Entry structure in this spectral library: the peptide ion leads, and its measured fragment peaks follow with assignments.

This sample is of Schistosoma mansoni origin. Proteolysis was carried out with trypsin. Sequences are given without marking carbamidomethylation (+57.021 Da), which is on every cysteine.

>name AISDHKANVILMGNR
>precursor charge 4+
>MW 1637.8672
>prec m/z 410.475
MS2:
120.081[94],
127.087[312],
129.103[605],
130.086[95],
132.081[31],
136.076[292],
141.066[29],
141.102[37],
147.113[182],
157.134[999] a2,
158.093[97] y1-NH3,
159.092[29],
159.113[39],
169.061[47],
169.133[123],
172.116[29],
173.128[33] int(IS-CO),
175.119[325] y1,
183.113[27] int(IS-H2O),
183.150[80],
185.129[256] b2,
185.165[80],
197.129[35],
198.625[48],
198.641[102],
198.650[54],
201.123[42] int(IS),
212.103[60],
217.137[135],
225.098[36],
226.119[72],
226.156[26],
234.145[24],
235.120[25],
237.135[25],
244.166[465] a3,
255.110[26],
258.160[132],
261.156[25],
272.136[46] y2-NH3,
286.155[34],
289.163[35] y2,
295.104[34],
303.525[25],
311.146[69],
312.131[121],
322.157[36],
324.166[35],
329.158[112] y3-NH3,
340.127[36] int(SDH),
346.184[808] y3,
348.188[46],
350.150[42],
354.216[27],
355.198[47],
357.151[30],
373.166[103],
400.490[31],
419.237[30],
460.196[191] y4-NH3,
463.215[150],
477.224[838] y4,
489.255[29],
496.250[29],
514.311[121],
535.287[427],
573.284[135] y5-NH3,
576.290[30],
590.308[970] y5,
636.274[25],
639.331[25],
651.283[25],
653.302[49],
672.347[27],
672.468[25],
686.362[53] y6-NH3,
707.348[36],
721.367[289],
724.371[47] b14-NH3++,
734.355[27],
735.344[81],
752.368[477],
766.383[45],
769.383[33],
797.449[30],
801.447[46],
809.406[159],
820.434[43],
827.478[29],
837.436[33],
865.453[64],
908.476[72],
936.490[112] b9,
1102.961[36],
1343.699[38],
1472.684[47],
1473.342[42],
1489.076[44],
1601.948[113],
1616.364[43]
Confidence: very high